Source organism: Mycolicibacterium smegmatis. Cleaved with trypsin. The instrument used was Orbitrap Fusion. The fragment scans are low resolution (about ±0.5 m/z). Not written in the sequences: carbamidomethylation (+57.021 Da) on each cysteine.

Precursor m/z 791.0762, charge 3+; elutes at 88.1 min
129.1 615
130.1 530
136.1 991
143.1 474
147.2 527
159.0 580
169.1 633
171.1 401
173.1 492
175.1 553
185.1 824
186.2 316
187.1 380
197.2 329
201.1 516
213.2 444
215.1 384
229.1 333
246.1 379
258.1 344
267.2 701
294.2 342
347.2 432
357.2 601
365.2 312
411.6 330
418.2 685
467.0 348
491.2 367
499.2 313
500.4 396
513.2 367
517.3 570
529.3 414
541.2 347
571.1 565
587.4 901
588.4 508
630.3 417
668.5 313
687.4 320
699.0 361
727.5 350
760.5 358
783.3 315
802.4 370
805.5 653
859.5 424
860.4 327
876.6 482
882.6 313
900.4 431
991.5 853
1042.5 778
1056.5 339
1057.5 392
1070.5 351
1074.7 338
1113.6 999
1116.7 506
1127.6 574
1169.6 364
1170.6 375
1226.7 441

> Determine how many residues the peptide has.
Residue count: 24.

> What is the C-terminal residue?
It is lysine (K).

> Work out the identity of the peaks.
  147.2 y1
  347.2 y3
  418.2 y4
  517.3 y5
  630.3 y6
  687.4 y7
  802.4 y8
  859.5 y9
  1074.7 y11
  169.1 b2
  900.4 b8
  1056.5 b10
  1127.6 b11
  1226.7 b12
  1113.6 b23(2+)
  129.1 y1-18
  159.0 immonium W

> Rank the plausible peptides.
APITTEWTVGAVANTGDGIVAAEK (very high)

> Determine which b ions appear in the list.
b2, b8, b10, b11, b12 and b23.

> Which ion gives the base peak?
m/z 1113.6 is identified as b23(2+), representing the first 23 residues (APITTEWTVGAVANTGDGIVAAE), charge 2+.